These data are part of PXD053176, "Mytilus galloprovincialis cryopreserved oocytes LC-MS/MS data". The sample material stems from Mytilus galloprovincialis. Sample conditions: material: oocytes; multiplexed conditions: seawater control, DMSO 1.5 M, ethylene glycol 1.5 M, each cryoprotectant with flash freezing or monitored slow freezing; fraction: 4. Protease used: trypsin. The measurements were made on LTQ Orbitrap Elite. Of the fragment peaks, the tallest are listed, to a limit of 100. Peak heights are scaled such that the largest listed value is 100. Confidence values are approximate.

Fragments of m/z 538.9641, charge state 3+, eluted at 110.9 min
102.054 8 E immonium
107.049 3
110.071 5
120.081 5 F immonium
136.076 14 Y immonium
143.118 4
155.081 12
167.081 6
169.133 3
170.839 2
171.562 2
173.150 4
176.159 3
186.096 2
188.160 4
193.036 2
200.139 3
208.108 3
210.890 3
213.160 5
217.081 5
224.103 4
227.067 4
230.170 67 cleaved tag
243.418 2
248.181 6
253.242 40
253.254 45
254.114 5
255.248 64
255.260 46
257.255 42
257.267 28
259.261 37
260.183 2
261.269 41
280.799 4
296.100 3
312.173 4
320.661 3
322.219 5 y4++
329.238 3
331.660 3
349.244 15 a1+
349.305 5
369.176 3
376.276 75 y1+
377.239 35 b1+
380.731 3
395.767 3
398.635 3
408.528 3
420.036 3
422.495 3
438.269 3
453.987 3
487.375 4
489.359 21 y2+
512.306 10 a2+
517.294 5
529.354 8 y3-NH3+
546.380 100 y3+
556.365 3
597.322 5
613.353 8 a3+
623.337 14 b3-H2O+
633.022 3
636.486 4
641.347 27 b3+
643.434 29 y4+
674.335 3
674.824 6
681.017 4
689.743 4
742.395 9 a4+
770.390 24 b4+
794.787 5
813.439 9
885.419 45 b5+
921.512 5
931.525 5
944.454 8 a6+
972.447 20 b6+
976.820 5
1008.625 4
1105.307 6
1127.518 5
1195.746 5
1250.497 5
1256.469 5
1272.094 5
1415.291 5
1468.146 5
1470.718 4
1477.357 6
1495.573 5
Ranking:
* (+229.16)-FYTEDSPGIK(+229.16), 0.99
Modifications: a TMT 6/10/11-plex tag on the N-terminus and a TMT 6/10/11-plex tag on K10
Elemental formula: C69[13C]8H117N13[15N]2O22
Cleavages seen: 8 of 9
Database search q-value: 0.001
From protein: Protein transport protein SEC61 subunit beta (MGAL_10B027958, A0A8B6HF43)